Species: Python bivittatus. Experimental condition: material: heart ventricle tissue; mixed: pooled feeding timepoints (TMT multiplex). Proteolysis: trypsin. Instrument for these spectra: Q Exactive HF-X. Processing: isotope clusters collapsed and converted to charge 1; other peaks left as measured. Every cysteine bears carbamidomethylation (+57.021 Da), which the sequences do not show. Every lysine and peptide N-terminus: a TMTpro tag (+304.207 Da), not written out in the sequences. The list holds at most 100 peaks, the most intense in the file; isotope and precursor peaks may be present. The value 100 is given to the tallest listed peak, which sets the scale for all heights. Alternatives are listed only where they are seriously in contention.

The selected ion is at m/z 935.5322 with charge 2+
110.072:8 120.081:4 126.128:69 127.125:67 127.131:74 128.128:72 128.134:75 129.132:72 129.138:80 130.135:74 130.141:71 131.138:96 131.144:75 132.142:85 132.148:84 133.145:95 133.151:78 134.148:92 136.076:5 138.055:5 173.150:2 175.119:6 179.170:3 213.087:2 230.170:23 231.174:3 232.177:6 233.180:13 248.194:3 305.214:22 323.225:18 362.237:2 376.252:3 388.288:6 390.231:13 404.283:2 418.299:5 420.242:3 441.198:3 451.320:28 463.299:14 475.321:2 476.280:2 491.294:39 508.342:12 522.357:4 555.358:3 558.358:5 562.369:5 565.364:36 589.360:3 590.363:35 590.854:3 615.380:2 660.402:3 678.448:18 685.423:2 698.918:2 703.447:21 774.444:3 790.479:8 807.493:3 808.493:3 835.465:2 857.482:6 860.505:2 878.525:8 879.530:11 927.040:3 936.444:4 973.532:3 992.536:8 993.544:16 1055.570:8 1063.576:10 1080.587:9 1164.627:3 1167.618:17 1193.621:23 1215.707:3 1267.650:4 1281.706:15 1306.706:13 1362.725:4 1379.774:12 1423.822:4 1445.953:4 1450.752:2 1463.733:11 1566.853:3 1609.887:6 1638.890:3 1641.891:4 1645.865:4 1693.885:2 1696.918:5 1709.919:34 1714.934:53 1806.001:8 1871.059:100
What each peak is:
mz,ion
451.320,y(1) +K
508.342,y(2) +G
565.364,y(3) +G
678.448,y(4) +I
807.493,y(5) +E
878.525,y(6) +A
1080.587,y(8) +SD
1167.618,y(9) +S
1379.774,y(11) +VL
491.294,b(1) +W
590.363,b(2) +V
703.447,b(3) +L
790.479,b(4) +S
992.536,b(6) +SD
1063.576,b(7) +A
1362.725,b(10) +EIG
463.299,a(1)
562.369,a(2)
305.214,cleaved tag
126.128,reporter ion
127.125,reporter ion
127.131,reporter ion
128.128,reporter ion
128.134,reporter ion
129.132,reporter ion
129.138,reporter ion
130.135,reporter ion
130.141,reporter ion
131.138,reporter ion
131.144,reporter ion
132.142,reporter ion
132.148,reporter ion
133.145,reporter ion
133.151,reporter ion
134.148,reporter ion
Peptide candidates:
- WVLSSDAEIGGK (0.99)
PTMs: only the fixed ones
Monoisotopic mass: 1869.0493 Da
Precursor mass error: +0.3 ppm
Bond coverage: 10 of 11
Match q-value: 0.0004
Protein: Complex I intermediate-associated protein 30, mitochondrial (NDUFAF1, A0A9F5IJA3)
Residues: 112-123
Organism: Python bivittatus
Neutral mass: 1869.050 Da
Order taken from the database: S5-D6